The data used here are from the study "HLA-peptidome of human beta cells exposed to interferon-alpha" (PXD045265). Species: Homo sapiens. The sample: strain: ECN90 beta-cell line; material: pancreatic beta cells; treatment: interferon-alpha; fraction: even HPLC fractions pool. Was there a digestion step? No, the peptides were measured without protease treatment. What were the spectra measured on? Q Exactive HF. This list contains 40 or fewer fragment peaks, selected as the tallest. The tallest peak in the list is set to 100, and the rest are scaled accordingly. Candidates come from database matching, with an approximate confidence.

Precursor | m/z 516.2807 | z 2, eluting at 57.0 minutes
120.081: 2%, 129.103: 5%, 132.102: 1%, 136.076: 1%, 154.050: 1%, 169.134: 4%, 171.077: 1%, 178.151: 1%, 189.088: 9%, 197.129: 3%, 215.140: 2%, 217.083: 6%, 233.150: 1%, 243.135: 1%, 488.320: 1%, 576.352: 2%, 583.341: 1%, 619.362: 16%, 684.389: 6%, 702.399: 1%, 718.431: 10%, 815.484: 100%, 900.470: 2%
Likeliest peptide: SEPVMRVTL
Probability: 99%
PTMs: none | Monoisotopic mass: 1030.5481 Da | Matched intensity: 91% | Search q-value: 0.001 | Residues the ladder does not order: S1-E2, R6-V7
Annotation: 132.102 is y1, 169.134 is int. PV-CO, 189.088 is a2, 197.129 is int. PV, 215.140 is y2-H2O, 217.083 is b2, 233.150 is y2, 488.320 is y4, 583.341 is int. PVMRV, 619.362 is y5, 684.389 is int. PVMRVT, 718.431 is y6, 815.484 is y7, 900.470 is b8